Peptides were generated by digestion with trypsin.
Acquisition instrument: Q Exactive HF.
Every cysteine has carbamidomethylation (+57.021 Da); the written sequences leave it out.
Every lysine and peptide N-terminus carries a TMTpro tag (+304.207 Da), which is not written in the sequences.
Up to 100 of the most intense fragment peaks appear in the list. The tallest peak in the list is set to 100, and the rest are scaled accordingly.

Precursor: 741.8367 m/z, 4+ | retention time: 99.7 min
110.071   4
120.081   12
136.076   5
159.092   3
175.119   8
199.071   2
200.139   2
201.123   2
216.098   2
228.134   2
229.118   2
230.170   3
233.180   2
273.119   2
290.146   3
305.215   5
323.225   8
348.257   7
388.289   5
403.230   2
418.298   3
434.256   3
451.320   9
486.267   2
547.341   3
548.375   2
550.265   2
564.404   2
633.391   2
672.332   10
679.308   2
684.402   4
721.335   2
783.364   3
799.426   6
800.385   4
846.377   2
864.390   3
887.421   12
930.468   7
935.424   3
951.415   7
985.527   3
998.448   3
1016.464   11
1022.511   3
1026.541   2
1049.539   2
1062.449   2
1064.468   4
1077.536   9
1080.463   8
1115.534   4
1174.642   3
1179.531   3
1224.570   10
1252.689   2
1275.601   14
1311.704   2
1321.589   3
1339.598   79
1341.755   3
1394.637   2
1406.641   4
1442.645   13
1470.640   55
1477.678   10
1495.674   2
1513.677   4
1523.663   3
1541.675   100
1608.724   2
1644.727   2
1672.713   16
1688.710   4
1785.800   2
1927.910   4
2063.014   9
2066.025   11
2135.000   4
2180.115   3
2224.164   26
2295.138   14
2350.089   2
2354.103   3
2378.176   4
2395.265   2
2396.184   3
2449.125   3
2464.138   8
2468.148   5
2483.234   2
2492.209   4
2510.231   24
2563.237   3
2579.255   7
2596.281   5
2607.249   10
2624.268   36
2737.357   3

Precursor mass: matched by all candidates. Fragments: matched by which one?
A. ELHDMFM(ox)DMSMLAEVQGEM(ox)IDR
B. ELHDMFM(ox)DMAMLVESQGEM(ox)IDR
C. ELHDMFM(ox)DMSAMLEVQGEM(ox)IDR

Option: B; peptide: ELHDMFM(ox)DMAMLVESQGEM(ox)IDR.

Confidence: high
Annotated peaks: immonium H 110.071, immonium F 120.081, y1 175.119, int VE-28 201.123, int SQ 216.098, int VE 229.118, y2-17 273.119, y2 290.146, tag ion 305.215, y3 403.230, b1 434.256, y4-64 486.267, b2 547.341, y4 550.265, y6-64 672.332, y5 679.308, b3 684.402, b4 799.426, y7-64 800.385, y7-18 846.377, y7 864.390, y8-64 887.421, b5 930.468, y8 951.415, b14-18^2 998.448, y9-64 1016.464, a6 1049.539, y9-18 1062.449, b6 1077.536, y9 1080.463, y10-64 1115.534, y10 1179.531, b7 1224.570, b8-64 1275.601, b8-18 1321.589, b8 1339.598, y12-17 1406.641, a9 1442.645, b9 1470.640, y13-17 1477.678, a10 1513.677, b10-18 1523.663, b10 1541.675, b11-64 1608.724, a11 1644.727, b11 1672.713, b12 1785.800